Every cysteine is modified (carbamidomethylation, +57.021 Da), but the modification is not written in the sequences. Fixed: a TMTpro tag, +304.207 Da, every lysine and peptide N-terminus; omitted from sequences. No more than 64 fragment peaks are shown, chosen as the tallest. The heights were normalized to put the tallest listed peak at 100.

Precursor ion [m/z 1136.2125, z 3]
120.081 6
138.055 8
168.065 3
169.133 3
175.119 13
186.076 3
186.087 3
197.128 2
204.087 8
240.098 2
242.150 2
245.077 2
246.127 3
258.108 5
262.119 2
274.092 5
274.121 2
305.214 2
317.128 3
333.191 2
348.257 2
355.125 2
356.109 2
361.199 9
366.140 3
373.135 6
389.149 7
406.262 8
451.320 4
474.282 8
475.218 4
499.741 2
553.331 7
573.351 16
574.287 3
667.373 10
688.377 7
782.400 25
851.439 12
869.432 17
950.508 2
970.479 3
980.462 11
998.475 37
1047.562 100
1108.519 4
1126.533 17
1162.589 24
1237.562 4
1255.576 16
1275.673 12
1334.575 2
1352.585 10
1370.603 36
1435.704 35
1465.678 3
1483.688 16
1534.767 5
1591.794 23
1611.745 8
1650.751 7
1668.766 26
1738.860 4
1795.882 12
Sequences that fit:
1. TFNDSEQEDLQGFGVCLDPVYDVLWR 99%
Formula: C146[13C]7H225N35[15N]2O49S | Theoretical neutral mass: 3405.6148 Da | Bond coverage: 25 of 25 | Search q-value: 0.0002
Peak assignments:
  175.12 y(1)
  361.20 y(2)
  474.28 y(3)
  573.35 y(4)
  688.38 y(5)
  851.44 y(6)
  950.51 y(7)
  1047.56 y(8)
  1162.59 y(9)
  1275.67 y(10)
  1435.70 y(11)
  1534.77 y(12)
  1591.79 y(13)
  1738.86 y(14)
  1795.88 y(15)
  406.26 b(1)
  553.33 b(2)
  667.37 b(3)
  782.40 b(4)
  869.43 b(5)
  998.48 b(6)
  1126.53 b(7)
  1255.58 b(8)
  1370.60 b(9)
  1483.69 b(10)
  1611.75 b(11)
  1668.77 b(12)
  980.46 b(6)-H2O
  1108.52 b(7)-H2O
  1237.56 b(8)-H2O
  1352.59 b(9)-H2O
  1465.68 b(10)-H2O
  1650.75 b(12)-H2O
  970.48 a(6)
  169.13 internal PV-CO
  186.09 internal QG
  197.13 internal PV
  240.10 internal EQ-H2O
  242.15 internal LQ
  245.08 internal ED
  246.13 internal CL-CO
  258.11 internal EQ
  262.12 internal FN
  274.12 internal CL
  317.13 internal GVC
  355.13 internal QED-H2O
  373.14 internal QED
  389.15 internal CLD
  475.22 internal DPVY
  574.29 internal PVYDV
  120.08 imm F
  305.21 cleaved tag

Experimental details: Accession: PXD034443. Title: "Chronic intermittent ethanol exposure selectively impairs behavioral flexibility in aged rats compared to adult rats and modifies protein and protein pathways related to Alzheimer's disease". The sample was prepared from Rattus norvegicus. Proteins were subjected to digestion with trypsin. Instrument = Q Exactive HF.